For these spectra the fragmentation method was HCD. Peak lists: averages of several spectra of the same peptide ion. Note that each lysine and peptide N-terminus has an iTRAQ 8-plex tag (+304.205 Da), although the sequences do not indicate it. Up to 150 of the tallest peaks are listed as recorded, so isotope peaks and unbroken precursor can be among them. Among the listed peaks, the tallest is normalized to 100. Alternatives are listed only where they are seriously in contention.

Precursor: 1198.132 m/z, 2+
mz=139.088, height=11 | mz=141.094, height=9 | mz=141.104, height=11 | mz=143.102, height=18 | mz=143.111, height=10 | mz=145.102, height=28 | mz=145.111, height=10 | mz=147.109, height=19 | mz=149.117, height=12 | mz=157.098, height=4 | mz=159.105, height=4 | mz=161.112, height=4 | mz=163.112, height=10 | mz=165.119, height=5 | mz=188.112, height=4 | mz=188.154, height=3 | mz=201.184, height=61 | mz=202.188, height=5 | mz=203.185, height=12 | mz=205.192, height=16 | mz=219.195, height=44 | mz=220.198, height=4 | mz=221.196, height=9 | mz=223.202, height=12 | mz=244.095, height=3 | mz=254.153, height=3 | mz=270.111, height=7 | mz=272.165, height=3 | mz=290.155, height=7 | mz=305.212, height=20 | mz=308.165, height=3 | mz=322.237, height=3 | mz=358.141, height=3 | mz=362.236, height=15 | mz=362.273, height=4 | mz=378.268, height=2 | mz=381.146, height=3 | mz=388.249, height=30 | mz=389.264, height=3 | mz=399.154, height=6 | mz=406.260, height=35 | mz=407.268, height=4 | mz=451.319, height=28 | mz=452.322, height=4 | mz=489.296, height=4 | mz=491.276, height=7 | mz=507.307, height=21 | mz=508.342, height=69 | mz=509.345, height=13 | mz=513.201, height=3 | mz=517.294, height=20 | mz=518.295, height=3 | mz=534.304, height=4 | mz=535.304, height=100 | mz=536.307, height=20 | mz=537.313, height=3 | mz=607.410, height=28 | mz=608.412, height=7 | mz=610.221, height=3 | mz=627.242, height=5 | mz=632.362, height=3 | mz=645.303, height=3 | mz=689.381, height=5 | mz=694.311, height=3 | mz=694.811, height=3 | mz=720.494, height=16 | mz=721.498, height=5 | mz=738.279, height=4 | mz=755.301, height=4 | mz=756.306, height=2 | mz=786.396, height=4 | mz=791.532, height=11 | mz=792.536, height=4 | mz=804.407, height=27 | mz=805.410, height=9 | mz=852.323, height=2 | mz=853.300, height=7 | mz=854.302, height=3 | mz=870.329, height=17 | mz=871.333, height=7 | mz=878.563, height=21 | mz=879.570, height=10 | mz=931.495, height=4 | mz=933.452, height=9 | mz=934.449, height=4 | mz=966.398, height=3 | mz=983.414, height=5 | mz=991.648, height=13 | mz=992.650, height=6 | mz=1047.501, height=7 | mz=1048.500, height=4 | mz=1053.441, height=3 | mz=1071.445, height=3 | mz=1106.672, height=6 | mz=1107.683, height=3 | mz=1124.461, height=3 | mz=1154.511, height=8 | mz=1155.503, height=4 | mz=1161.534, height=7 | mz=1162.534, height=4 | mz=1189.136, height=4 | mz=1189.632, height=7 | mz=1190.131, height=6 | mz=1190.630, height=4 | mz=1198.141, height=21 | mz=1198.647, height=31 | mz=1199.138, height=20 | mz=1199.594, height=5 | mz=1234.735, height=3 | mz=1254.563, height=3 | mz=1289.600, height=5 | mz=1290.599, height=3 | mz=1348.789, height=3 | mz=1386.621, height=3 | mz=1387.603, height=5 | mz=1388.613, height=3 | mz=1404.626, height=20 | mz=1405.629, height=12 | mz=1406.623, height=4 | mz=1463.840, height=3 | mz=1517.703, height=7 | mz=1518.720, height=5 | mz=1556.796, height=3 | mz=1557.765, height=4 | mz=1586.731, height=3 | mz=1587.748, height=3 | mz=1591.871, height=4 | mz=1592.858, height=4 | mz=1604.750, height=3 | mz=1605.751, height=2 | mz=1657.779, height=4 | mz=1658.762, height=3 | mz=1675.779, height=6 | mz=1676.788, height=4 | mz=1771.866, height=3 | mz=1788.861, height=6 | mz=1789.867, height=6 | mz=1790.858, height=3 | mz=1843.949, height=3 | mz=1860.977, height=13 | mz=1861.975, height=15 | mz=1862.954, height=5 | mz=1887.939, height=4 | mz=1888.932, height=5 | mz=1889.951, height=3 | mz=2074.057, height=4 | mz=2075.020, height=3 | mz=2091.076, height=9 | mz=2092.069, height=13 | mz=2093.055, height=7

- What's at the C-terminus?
  That is lysine (K).

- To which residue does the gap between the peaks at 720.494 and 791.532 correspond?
  Gap: 71.038 | Match: alanine (A) | Residue mass: 71.037

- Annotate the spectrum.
  y1: 451.319
y2: 508.342
y3: 607.410
y4: 720.494
y5: 791.532
y6: 878.563
y7: 991.648
y8: 1106.672
y9: 1234.735
y10: 1348.789
y12: 1591.871
y15: 1860.977
b1: 406.260
b2: 535.304
b3: 632.362
b4: 689.381
b5: 804.407
b6: 933.452
b7: 1047.501
b8: 1161.534
b9: 1289.600
b10: 1404.626
b11: 1517.703
b12: 1604.750
b13: 1675.779
b14: 1788.861
b15: 1887.939
y15-NH3: 1843.949
b2-H2O: 517.294
b5-H2O: 786.396
b10-H2O: 1386.621
b10-NH3: 1387.603
b12-H2O: 1586.731
b13-H2O: 1657.779
b13-NH3: 1658.762
a1: 378.268
a2: 507.307
precursor-H2O 2+: 1189.136
precursor-NH3 2+: 1189.632
precursor 2+: 1198.141
int VG: 157.098
int EN: 244.095
int ISA-H2O: 254.153
int PGD: 270.111
int ISA: 272.165
int ENN: 358.141
int EPGD: 399.154
int PGDEN: 513.201
int PGDENN: 627.242
cleaved tag: 305.212
b1 13C: 407.268
y1 13C: 452.322
y2 13C: 509.345
b2-H2O 13C: 518.295
b2 13C: 536.307
b2 13C2: 537.313
y3 13C: 608.412
y4 13C: 721.498
y5 13C: 792.536
b5 13C: 805.410
y6 13C: 879.570
b6 13C: 934.449
y7 13C: 992.650
b7 13C: 1048.500
y8 13C: 1107.683
b8 13C: 1162.534
precursor-NH3 2+ 13C: 1190.131
precursor-NH3 2+ 13C2: 1190.630
precursor 2+ 13C: 1198.647
precursor 2+ 13C2: 1199.138
b9 13C: 1290.599
b10-NH3 13C: 1388.613
b10 13C: 1405.629
b10 13C2: 1406.623
b11 13C: 1518.720
b12-H2O 13C: 1587.748
y12 13C: 1592.858
b12 13C: 1605.751
b13 13C: 1676.788
b14 13C: 1789.867
b14 13C2: 1790.858
y15 13C: 1861.975
y15 13C2: 1862.954
b15 13C: 1888.932
b15 13C2: 1889.951

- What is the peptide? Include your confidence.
  TEPGDENNQDISALVGK (0.99)